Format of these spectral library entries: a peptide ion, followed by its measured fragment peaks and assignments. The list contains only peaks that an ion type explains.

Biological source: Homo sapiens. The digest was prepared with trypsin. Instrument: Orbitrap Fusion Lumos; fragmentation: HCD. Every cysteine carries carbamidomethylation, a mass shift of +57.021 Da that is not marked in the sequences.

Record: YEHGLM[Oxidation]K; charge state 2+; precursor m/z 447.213
129.103	36	y(1)-H2O
130.087	13	y(1)-NH3
136.076	100	imm. Y
147.113	15	y(1)
195.088	12	HG internal
230.151	7	y(2)-CH4SO
249.099	4	EH-H2O internal
265.119	50	a(2)
267.110	6	EH internal
269.162	23	y(5)-CH4SO++
293.115	11	b(2)
294.149	10	y(2)
301.161	43	y(5)++
308.173	12	HGL internal
356.678	10	y(6)-H2O++
400.258	27	y(4)-CH4SO
412.163	7	b(3)-H2O
415.216	19	parent-CH4SO++
430.174	12	b(3)
455.210	8	HGLM[Oxidation] internal
464.257	24	y(4)
487.196	7	b(4)
537.318	35	y(5)-CH4SO
572.287	6	a(5)
600.281	11	b(5)
601.316	29	y(5)
666.361	9	y(6)-CH4SO
683.319	5	b(6)-CH4SO
730.361	7	y(6)
Confidence: near certain

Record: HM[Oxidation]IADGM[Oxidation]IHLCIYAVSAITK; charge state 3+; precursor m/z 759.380
129.103	26	y(1)-H2O
136.076	19	imm. Y
147.113	41	y(1)
221.104	44	b(2)-CH4SO
248.162	94	y(2)
285.103	71	b(2)
361.246	25	y(3)
519.316	28	y(5)
656.290	21	b(11)++
712.832	29	b(12)++
738.051	62	parent-CH4SO+++
738.384	100	parent-CH4SO+++ isotope
794.365	29	b(13)++
829.883	53	b(14)++
837.399	20	b(8)-CH4SO
852.486	39	y(8)
901.399	30	b(8)
913.926	27	b(16)-H2O++
949.447	20	b(17)-H2O++
996.519	27	y(18)++
1125.601	46	y(10)
1238.687	32	y(11)
Confidence: near certain